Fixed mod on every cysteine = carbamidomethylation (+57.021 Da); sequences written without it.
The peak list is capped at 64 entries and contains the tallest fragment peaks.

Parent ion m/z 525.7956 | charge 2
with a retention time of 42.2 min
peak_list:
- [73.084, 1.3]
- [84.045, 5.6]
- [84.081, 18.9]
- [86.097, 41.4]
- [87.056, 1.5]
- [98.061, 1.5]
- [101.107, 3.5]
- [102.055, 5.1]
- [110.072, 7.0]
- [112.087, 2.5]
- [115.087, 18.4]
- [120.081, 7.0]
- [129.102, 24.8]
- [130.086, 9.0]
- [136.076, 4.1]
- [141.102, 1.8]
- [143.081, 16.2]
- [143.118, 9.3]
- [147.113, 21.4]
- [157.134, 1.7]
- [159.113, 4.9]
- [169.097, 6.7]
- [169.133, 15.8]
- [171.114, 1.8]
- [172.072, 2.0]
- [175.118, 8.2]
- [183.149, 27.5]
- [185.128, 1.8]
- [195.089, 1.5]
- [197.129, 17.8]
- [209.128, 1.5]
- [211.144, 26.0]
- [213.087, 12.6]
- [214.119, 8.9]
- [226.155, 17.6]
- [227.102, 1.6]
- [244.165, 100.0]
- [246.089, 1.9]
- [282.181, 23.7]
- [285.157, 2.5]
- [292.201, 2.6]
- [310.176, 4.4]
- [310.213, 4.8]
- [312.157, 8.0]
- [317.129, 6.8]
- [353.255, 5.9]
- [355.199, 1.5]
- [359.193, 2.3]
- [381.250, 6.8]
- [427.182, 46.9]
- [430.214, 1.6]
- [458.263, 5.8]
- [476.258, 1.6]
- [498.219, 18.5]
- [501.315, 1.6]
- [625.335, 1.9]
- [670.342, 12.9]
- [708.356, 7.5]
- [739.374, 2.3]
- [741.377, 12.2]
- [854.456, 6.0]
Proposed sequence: VPLAPDVDPK - very high
Modified residues: none
Calculated mass: 1049.5757 Da
Precursor mass error: +0.9 ppm
Backbone bonds with an ion: 8 of 9
Neutral mass: 1049.577 Da
Order taken from the database: P5-D6
Identified fragments:
y(2)+: 244.165
internal-PDVD: 427.182
immonium L/I: 86.097
internal-PL-CO: 183.149
internal-PL: 211.144
y(1)-H2O+: 129.102
internal-PLA: 282.181
y(1)+: 147.113
immonium K-NH3: 84.081
b(2)+: 197.129
y(2)-H2O+: 226.155
a(2)+: 169.133
y(6)+: 670.342
internal-PD: 213.087
y(7)+: 741.377
y(1)-NH3+: 130.086
internal-PDV: 312.157
b(4)+: 381.250
internal-AP: 169.097
y(8)+: 854.456
a(4)+: 353.255
y(4)+: 458.263
b(3)+: 310.213
immonium K: 101.107
b(3)-H2O+: 292.201
y(3)+: 359.193
internal-LA: 185.128
internal-AP-CO: 141.102
internal-LA-CO: 157.134
y(9)++: 476.258

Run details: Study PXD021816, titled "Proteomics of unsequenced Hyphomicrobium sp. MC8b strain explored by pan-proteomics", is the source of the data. Biological source: Hyphomicrobium sp. MC8b. Recorded for this sample: strain: MC8b; material: cells; medium: mineral minimal medium; time: exponential phase; genome: PRJEB40967. Digestion protease: trypsin. Acquisition was done on Q Exactive HF.